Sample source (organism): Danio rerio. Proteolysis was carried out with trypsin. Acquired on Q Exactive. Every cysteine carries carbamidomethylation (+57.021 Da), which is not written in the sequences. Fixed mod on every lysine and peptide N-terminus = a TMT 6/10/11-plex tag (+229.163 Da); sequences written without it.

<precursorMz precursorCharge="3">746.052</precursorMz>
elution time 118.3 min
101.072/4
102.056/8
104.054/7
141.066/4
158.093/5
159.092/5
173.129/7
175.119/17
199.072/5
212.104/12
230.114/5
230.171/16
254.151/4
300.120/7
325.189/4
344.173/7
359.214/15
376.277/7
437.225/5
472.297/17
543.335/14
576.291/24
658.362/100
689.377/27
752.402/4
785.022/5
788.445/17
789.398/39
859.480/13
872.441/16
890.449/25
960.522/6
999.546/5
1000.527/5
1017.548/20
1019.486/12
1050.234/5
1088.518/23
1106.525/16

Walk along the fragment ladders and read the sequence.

For precursor m/z 746.052 and charge 3+: neutral mass 2235.134 Da.

Reading from the C-terminal end, the y series starts at water plus a proton (19.018):
y1 175.119: +156.101 = R
y(n) 576.291: +401.172 = unidentified residues
y(n) 689.377: +113.086 = L/I
y(n) 788.445: +99.068 = V
y(n) 859.480: +71.035 = A
y(n) 960.522: +101.042 = T
y(n) 1017.548: +57.026 = G
Subtract the last y ion from the whole peptide (MH+): 1218.59 = unidentified residues

b fragments, read from the N-terminus, starting with one proton (1.007):
b1 359.214: +358.207 = E with the terminal +229.16
b2 472.297: +113.083 = L/I
b3 543.335: +71.038 = A
b4 658.362: +115.027 = D
b5 789.398: +131.036 = M
b6 890.449: +101.051 = T
b7 1019.486: +129.037 = E
b8 1106.525: +87.039 = S

Joining the ladders at b 1106.525 and y 1017.548: 113.08 = L/I

These singly charged ions give only part of the sequence: ELADMTESLGTAVL[401.172 Da]R. I and L are not distinguished.

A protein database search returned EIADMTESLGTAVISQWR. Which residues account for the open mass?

Gap 401.172 -> SQW (401.170)
Total: 2235.141 Da calculated, 2235.134 Da from the precursor.

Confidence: 99%
Marked peaks: {"y1": 175.119, "y4": 576.291, "y5": 689.377, "y6": 788.445, "y7": 859.480, "y8": 960.522, "y9": 1017.548, "b1": 359.214, "b2": 472.297, "b3": 543.335, "b4": 658.362, "b5": 789.398, "b6": 890.449, "b7": 1019.486, "b8": 1106.525, "y1-NH3": 158.093, "y2-NH3": 344.173, "y9-H2O": 999.546, "y9-NH3": 1000.527, "b6-H2O": 872.441, "b8-H2O": 1088.518, "int(GTA-H2O)": 212.104, "int(GTA)": 230.114, "imm. Q": 101.072, "imm. E": 102.056, "imm. M": 104.054, "imm. W": 159.092, "tag ion": 230.171}